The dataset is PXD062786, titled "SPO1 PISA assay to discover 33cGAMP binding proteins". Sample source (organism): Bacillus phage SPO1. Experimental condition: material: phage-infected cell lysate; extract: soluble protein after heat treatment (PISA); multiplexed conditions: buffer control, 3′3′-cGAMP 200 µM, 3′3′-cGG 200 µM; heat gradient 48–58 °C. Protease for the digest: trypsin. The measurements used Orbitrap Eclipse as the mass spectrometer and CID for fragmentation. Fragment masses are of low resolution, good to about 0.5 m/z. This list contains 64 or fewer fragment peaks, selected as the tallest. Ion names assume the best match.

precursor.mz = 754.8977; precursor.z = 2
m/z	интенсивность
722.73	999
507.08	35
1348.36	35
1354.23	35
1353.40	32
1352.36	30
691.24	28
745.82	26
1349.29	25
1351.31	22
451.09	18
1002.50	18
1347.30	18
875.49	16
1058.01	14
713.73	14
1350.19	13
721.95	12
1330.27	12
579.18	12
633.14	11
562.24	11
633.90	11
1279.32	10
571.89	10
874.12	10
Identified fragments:
579.18,y2+
507.08,b2+
691.24,y3-NH3+
745.82,prec-H2O++
Suggested sequence: [TMTpro]-SDM[Oxidation]FEQK[TMTpro], 0.90
Elemental formula: C53[13C]14H107N11[15N]4O21S
Monoisotopic mass: 1507.7838 Da
Mass error: -1.9 ppm
Backbone bonds with an ion: 2 of 6
Source protein: ribonucleoside-diphosphate reductase (4, B6V2N0)
Taxon: Bacillus phage
Measured neutral mass: 1507.781 Da
Order not shown by the fragments: S1-D2, M3-E5, Q6-K7